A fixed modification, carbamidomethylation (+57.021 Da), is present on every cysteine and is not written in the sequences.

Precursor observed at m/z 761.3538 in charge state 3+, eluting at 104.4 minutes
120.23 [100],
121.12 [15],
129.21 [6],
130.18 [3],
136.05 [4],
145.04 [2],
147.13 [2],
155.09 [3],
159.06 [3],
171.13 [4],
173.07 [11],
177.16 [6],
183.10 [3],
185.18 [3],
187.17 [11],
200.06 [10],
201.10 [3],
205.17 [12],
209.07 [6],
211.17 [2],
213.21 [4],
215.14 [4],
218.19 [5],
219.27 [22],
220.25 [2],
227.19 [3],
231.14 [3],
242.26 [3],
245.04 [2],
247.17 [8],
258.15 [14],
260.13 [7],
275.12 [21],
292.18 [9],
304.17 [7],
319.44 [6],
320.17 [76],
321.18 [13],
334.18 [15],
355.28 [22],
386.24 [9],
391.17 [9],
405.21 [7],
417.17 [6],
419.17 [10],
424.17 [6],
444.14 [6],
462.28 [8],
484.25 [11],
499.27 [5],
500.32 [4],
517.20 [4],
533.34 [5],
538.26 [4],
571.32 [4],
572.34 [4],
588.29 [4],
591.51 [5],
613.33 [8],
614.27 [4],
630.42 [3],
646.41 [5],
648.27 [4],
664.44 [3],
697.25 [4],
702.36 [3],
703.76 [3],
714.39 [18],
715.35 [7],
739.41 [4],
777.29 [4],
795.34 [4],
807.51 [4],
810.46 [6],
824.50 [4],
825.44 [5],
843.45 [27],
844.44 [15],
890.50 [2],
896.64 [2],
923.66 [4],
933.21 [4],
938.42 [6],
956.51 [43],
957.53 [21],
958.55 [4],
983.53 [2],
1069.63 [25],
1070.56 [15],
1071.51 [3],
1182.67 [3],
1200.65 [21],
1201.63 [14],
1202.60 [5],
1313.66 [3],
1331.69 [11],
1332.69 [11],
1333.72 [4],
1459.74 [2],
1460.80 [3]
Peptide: DGFVFGEAGAMMIIETEEHAK
Probability: 0.99
Modifications: none
Calculated monoisotopic mass: 2281.0395 Da
Precursor mass error: +0.0 ppm
Explained intensity: 56%
Backbone bonds with an ion: 15 of 20
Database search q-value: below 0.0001
Protein's organism: Mycolicibacterium smegmatis
Ions assigned: 120.23: immonium F, 320.17: b3+, 956.51: y8+, 843.45: y7+, 1069.63: y9+, 355.28: y3+, 957.53: y8+ isotope, 1200.65: y10+, 714.39: y6+, 1070.56: y9+ isotope, 844.44: y7+ isotope, 1201.63: y10+ isotope, 1331.69: y11+, 1332.69: y11+ isotope, 484.25: y4+, 173.07: b2+, 419.17: b4+, 391.17: a4+, 292.18: a3+, 613.33: y5+, 715.35: y6+ isotope, 218.19: y2+, 825.44: y7-H2O+, 1313.66: y11-H2O+, 1182.67: y10-H2O+, 155.09: b2-H2O+, 145.04: a2+, 147.13: y1+, 1459.74: y13+

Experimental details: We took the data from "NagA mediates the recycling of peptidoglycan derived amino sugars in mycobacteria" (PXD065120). organism=Mycolicibacterium smegmatis. Experimental condition: material: whole cells; medium: Middlebrook 7H9; time: mid-exponential phase (OD600 0.8); genotype: wild type. The digesting enzyme was trypsin. The measurements were made on Orbitrap Fusion. Fragment tolerance: 0.5 m/z.